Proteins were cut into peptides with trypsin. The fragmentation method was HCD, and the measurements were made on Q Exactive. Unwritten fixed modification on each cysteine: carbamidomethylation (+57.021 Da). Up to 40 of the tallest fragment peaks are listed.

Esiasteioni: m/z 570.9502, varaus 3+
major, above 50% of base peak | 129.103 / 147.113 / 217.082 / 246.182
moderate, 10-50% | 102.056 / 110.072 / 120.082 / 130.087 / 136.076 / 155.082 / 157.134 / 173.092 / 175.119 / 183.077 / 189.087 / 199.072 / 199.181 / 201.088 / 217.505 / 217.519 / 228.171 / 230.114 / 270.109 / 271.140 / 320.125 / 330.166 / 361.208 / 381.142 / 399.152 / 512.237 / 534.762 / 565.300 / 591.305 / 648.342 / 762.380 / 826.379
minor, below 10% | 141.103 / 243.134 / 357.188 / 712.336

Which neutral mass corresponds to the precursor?
1709.829 Da, i.e. (m/z − 1.00728) × 3.

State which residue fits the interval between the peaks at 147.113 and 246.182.
The two peaks differ by 99.069; this matches valine (V), residue mass 99.068.

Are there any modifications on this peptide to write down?
Yes. What should be reported: a diglycine remnant of ubiquitin on K7 and oxidation on M9.

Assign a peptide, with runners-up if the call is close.
EASELLK[+114.0429]NM[+15.9949]GFDVK - 0.99

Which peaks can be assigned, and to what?
ion	m/z
a1	102.056
imm F	120.082
y1-H2O	129.103
y1-NH3	130.087
y1	147.113
a2	173.092
b2-H2O	183.077
int(SE-CO)	189.087
int(SE-H2O)	199.072
b2	201.088
int(SE)	217.082
y2-H2O	228.171
int(EL)	243.134
y2	246.182
b3-H2O	270.109
int(GFD)	320.125
int(SEL)	330.166
int(K[+114.0429]N)	357.188
y3	361.208
b4-H2O	399.152
b5-H2O	512.237
y8²⁺	534.762
y5	565.300
y9²⁺	591.305
y6-CH4SO	648.342
y6	712.336
y7-CH4SO	762.380
y7	826.379